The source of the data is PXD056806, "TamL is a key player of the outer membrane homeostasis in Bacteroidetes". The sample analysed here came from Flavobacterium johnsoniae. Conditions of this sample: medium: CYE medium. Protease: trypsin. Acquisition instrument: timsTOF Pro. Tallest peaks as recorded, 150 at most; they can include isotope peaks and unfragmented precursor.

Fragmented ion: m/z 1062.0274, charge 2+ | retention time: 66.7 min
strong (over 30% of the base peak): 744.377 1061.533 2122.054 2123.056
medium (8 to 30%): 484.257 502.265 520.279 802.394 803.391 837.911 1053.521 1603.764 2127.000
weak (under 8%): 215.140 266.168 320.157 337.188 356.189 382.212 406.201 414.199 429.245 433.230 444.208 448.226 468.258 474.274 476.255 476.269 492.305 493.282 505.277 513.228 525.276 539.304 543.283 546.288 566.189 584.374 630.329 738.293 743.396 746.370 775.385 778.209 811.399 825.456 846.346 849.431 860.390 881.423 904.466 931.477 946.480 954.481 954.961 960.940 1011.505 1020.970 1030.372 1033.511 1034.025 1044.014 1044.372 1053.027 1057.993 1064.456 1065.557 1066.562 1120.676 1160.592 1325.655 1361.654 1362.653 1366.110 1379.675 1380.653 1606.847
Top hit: no peptide assigned
Precursor neutral mass: 2122.040 Da